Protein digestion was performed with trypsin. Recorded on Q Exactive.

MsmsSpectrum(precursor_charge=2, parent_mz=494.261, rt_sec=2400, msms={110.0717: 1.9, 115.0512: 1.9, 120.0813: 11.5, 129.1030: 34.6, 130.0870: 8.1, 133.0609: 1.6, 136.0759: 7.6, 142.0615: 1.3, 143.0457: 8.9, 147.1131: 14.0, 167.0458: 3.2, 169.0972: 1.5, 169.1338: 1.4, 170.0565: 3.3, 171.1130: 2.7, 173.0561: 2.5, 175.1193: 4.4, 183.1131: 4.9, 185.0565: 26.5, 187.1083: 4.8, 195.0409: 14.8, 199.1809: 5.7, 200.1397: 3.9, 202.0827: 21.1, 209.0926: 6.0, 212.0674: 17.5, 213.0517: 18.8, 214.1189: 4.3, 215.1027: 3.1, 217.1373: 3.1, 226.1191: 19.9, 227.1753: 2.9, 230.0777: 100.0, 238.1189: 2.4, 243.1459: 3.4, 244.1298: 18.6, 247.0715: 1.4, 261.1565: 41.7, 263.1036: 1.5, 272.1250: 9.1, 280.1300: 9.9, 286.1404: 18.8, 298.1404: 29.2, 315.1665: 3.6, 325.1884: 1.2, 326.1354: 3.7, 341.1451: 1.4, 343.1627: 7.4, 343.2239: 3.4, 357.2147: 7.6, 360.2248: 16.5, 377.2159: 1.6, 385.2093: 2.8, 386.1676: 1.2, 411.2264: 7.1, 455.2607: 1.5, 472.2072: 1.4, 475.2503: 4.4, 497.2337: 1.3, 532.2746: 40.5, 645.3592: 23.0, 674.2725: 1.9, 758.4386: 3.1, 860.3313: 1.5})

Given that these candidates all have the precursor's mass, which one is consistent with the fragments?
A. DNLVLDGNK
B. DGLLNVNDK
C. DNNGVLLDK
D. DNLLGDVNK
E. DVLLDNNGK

Option D: DNLLGDVNK. b and y ions that find a matching peak: 6 for A, 4 for B, 3 for C, 9 for D and 2 for E.

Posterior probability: 99%
Ions assigned: 129.1030 (y1-H2O); 130.0870 (y1-NH3); 147.1131 (y1); 171.1130 (internal-LG); 173.0561 (internal-GD); 187.1083 (internal-DV-CO); 199.1809 (internal-LL-CO); 202.0827 (a2); 212.0674 (b2-H2O); 213.0517 (b2-NH3); 214.1189 (internal-VN); 215.1027 (internal-DV); 227.1753 (internal-LL); 230.0777 (b2); 243.1459 (y2-H2O); 244.1298 (y2-NH3); 261.1565 (y2); 272.1250 (internal-GDV); 286.1404 (internal-LGD); 315.1665 (a3); 326.1354 (b3-NH3); 343.1627 (b3); 360.2248 (y3); 385.2093 (internal-LGDV); 386.1676 (internal-GDVN); 475.2503 (y4); 532.2746 (y5); 645.3592 (y6); 758.4386 (y7)